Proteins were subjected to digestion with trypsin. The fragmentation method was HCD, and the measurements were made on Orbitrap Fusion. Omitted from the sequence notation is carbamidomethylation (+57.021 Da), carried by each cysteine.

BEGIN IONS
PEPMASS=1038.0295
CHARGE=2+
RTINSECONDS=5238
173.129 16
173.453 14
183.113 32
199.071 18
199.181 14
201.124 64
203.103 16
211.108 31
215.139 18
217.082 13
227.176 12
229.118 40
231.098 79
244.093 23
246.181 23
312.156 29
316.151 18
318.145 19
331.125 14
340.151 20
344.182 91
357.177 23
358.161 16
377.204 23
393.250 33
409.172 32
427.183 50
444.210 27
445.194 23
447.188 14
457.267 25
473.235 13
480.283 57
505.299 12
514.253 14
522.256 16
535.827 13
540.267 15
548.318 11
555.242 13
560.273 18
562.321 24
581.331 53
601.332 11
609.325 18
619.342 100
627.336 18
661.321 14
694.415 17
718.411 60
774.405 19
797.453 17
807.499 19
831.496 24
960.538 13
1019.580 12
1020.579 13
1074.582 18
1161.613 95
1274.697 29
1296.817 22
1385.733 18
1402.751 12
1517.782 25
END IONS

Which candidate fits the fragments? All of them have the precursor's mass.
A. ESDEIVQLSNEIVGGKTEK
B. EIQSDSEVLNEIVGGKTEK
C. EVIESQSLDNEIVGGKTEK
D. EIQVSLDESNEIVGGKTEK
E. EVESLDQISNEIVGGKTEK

Answer: E
Matching the b and y ions to the spectrum gives 12 for A, 8 for B, 10 for C, 9 for D and 15 for E.

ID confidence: high
Assigned peaks:
- 199.071: int. ES-H2O
- 201.124: a(2)+
- 203.103: int. TE-CO
- 211.108: b(2)-H2O+
- 217.082: int. ES
- 229.118: b(2)+
- 231.098: int. TE
- 244.093: int. DQ
- 316.151: int. VES
- 331.125: int. SNE
- 340.151: b(3)-H2O+
- 357.177: int. LDQ
- 358.161: b(3)+
- 377.204: y(3)+
- 427.183: b(4)-H2O+
- 444.210: int. SLDQ
- 445.194: b(4)+
- 505.299: y(4)+
- 540.267: b(5)-H2O+
- 562.321: y(5)+
- 601.332: y(6)-H2O+
- 619.342: y(6)+
- 718.411: y(7)+
- 831.496: y(8)+
- 960.538: y(9)+
- 1074.582: y(10)+
- 1161.613: y(11)+
- 1274.697: y(12)+
- 1385.733: y(13)-NH3+
- 1402.751: y(13)+
- 1517.782: y(14)+